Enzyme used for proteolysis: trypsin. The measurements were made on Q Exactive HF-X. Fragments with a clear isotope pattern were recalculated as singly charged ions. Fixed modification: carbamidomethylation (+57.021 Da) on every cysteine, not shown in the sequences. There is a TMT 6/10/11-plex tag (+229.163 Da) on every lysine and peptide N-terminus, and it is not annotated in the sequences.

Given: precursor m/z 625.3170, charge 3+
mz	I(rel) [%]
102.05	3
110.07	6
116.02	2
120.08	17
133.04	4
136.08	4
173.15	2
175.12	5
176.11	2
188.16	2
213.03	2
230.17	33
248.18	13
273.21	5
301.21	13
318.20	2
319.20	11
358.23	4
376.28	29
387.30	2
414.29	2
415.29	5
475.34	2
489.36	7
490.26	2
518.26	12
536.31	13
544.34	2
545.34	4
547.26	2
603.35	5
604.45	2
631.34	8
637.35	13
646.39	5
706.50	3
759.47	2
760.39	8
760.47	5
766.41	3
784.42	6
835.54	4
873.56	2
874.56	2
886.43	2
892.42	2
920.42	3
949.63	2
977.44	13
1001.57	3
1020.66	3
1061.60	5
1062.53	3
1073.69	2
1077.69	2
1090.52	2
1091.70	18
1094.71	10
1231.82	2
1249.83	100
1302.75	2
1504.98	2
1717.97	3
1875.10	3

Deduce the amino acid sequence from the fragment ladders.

The 3+ precursor ion, m/z 625.3170, has neutral mass 1872.929 Da.

The y-ion series, read from the C-terminus, with a start of 19.018 (water plus a proton):
y1 376.28: +357.26 = K(+229.16)
y2 536.31: +160.03 = C(+57.02)
y3 637.35: +101.04 = T
y4 784.42: +147.07 = F
Delta mass, final y ion to intact peptide (MH+): 1089.52 = unidentified residues

From the N-terminus, the b series, with one proton (1.007) as its origin:
b1 358.23: +357.22 = Q with the terminal +229.16
b2 518.26: +160.03 = C(+57.02)
b3 631.34: +113.08 = L/I
b4 760.39: +129.05 = E
b5 920.42: +160.03 = C(+57.02)
b6 977.44: +57.02 = G
b7 1090.52: +113.08 = L/I

Answer: the peptide is QCLECGLFTCK, with calculated mass 1872.930 Da. Telling L from I takes more than these masses.

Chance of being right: 0.99
Assignments: 102.05 imm. E | 120.08 imm. F | 133.04 imm. C(cam) | 230.17 tag ion | 358.23 b1 | 376.28 y1 | 490.26 a2 | 518.26 b2 | 536.31 y2 | 603.35 a3 | 631.34 b3 | 637.35 y3 | 760.39 b4 | 766.41 y4-H2O | 784.42 y4 | 892.42 a5 | 920.42 b5 | 977.44 b6 | 1062.53 a7 | 1090.52 b7